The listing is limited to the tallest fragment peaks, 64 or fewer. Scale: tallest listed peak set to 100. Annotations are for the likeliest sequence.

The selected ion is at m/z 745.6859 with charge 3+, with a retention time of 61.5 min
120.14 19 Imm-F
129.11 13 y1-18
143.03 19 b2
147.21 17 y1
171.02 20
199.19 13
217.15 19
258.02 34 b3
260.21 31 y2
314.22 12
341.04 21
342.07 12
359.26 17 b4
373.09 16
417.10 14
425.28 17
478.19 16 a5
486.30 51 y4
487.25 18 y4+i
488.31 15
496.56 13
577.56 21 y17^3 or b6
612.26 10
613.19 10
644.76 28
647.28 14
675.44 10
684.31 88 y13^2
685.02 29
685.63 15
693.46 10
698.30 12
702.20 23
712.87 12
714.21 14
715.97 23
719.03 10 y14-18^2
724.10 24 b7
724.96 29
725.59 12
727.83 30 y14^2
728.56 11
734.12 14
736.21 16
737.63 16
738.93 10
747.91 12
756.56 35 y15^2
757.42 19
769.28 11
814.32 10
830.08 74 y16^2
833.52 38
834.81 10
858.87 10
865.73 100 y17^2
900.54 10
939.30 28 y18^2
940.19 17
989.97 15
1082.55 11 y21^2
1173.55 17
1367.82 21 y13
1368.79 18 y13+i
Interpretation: AADTFAM(ox)GSPGFGHDLSAPELK
Match confidence: 99%
PTMs: oxidation on M7 | Calculated mass: 2234.0314 Da | Intensity explained: 51% | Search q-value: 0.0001 | Stretches of unproven order: P10-A18, P19-E20

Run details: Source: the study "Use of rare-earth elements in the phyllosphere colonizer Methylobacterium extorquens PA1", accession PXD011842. In terms of species, the sample is from Methylorubrum extorquens PA1. Sample details: strain: PA1; material: bacterial cells; setting: in planta (Arabidopsis thaliana phyllosphere). For digestion, trypsin was used. The measurements used Orbitrap Fusion as the mass spectrometer and HCD for fragmentation. MS2 resolution: low (0.5 m/z tolerance).